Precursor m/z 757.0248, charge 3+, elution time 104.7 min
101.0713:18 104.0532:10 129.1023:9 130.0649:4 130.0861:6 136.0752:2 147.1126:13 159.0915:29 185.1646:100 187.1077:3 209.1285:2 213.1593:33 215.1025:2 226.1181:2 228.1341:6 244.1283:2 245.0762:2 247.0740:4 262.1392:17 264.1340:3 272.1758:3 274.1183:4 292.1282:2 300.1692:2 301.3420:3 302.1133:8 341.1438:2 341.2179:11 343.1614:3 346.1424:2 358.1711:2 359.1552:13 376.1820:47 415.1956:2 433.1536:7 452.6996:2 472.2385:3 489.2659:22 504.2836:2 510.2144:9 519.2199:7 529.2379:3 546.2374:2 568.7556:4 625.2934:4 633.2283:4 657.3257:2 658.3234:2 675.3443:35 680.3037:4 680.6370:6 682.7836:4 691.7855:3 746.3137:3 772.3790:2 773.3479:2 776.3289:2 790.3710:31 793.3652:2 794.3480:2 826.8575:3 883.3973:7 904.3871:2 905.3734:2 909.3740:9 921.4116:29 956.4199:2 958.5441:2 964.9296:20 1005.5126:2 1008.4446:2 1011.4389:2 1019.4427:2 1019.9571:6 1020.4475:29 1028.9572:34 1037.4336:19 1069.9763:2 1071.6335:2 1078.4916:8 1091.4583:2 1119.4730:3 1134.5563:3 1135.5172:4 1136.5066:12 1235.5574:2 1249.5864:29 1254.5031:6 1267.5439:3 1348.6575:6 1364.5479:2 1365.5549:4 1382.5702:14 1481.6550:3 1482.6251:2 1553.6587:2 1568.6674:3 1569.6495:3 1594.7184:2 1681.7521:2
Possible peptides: {"LVQYLRECEDVMDWINDK": "confident"}
PTMs: none; Mass error: -1.3 ppm; Intensity explained: 79%; Protein: Spectrin alpha chain, non-erythrocytic 1 (Sptan1, P16546); Position in protein: 151-168; Precursor neutral mass: 2268.053 Da
Interpreted peaks:
101.0713  Q immonium
104.0532  M immonium
129.1023  y1-H2O
130.0861  y1-NH3
136.0752  Y immonium
147.1126  y1
159.0915  W immonium
185.1646  a2
187.1077  internal-DV-CO
213.1593  b2
215.1025  internal-DV
228.1341  internal-VQ
244.1283  y2-H2O
245.0762  internal-ED
247.0740  internal-MD
262.1392  y2
264.1340  internal-QY-CO
272.1758  internal-WI-CO
274.1183  internal-DW-CO
292.1282  internal-QY
300.1692  internal-WI
302.1133  internal-DW
341.2179  b3
343.1614  internal-IND
346.1424  internal-DVM
358.1711  y3-H2O
359.1552  y3-NH3
376.1820  y3
415.1956  internal-DWI
433.1536  internal-MDW
452.6996  y7-NH3^2
472.2385  y4-NH3
489.2659  y4
504.2836  b4
529.2379  internal-DWIN
546.2374  internal-MDWI
625.2934  b10^2
658.3234  y5-NH3
675.3443  y5
773.3479  y6-NH3
790.3710  y6
826.8575  y13^2
883.3973  y14^2
904.3871  y7-NH3
921.4116  y7
956.4199  y15-NH3^2
964.9296  y15^2
1005.5126  b8
1019.9571  y16-H2O^2
1020.4475  y16-NH3^2
1028.9572  y16^2
1069.9763  y17-NH3^2
1078.4916  y17^2
1134.5563  b9
1135.5172  y9
1249.5864  b10
1348.6575  b11
1594.7184  b13

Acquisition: The sample analysed here came from Mus musculus. Sample conditions: strain: C57BL/10J; extract: SDS lysate, MED FASP LysC and trypsin digest. Enzymatic digestion was performed using trypsin. Instrument = Q Exactive HF; fragmentation = HCD.